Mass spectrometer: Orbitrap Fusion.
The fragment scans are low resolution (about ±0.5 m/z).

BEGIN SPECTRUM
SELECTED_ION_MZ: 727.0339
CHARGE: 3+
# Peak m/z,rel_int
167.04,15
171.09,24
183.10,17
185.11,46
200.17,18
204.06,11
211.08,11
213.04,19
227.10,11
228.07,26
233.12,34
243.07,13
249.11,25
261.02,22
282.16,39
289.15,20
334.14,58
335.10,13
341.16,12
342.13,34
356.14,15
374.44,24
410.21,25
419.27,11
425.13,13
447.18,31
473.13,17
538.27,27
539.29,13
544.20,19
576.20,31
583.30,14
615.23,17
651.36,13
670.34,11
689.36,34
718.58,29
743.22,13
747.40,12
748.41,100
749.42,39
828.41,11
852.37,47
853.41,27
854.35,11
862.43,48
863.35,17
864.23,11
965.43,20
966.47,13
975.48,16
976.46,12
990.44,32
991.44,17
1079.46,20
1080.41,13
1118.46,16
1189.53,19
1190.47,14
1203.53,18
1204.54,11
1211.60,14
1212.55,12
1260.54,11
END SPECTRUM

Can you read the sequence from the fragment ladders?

The precursor at m/z 727.0339 with charge 3+ has a neutral mass of 2178.080 Da.

From a start of water plus a proton (19.018), the y ions read from the C-terminal end:
y ion 185.11: +166.09 = an unread stretch
y ion 282.16: +97.05 = P
y ion 410.21: +128.05 = K/Q
y ion 538.27: +128.06 = K/Q
y ion 651.36: +113.09 = L/I
y ion 748.41: +97.05 = P
y ion 862.43: +114.02 = N
y ion 1118.46: +256.03 = a gap consistent with K/Q + K/Q
y ion 1260.54: +142.08 = a gap consistent with A + A
Remainder from the last y ion to MH+: 918.55 = an unread stretch

b ions: N-terminus first, starting mass one proton (1.007):
b2 171.09: +170.08 = possibly A + V, or G + L/I (order not shown)
b3 334.14: +163.05 = Y
b4 447.18: +113.04 = L/I
b5 544.20: +97.02 = P

The complement of y 1260.54 lies 375.35 from b 544.20: an unread stretch

From these steps alone: [gap 170.08]YLP[gap 375.35][gap 142.08][gap 256.03]NPL(K/Q)(K/Q)P[gap 166.09]. Read L as L or I.

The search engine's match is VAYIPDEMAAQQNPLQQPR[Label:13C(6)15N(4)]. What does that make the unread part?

- VA: calculated 170.106, observed 170.08
- DEM: calculated 375.110, observed 375.35
- AA: calculated 142.074, observed 142.08
- QQ: calculated 256.117, observed 256.03
- R[Label:13C(6)15N(4)]: calculated 166.109, observed 166.09
Peptide mass: 2178.077 Da (calculated).

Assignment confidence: high, 99%
Identified fragments:
- 167.04: y1-H2O
- 171.09: b2
- 185.11: y1
- 282.16: y2
- 334.14: b3
- 410.21: y3
- 419.27: a4
- 447.18: b4
- 538.27: y4
- 539.29: y4 iso1
- 544.20: b5
- 651.36: y5
- 748.41: y6
- 749.42: y6 iso1
- 862.43: y7
- 863.35: y7 iso1
- 990.44: b9 or y8
- 1118.46: y9
- 1189.53: b11 or y10
- 1260.54: y11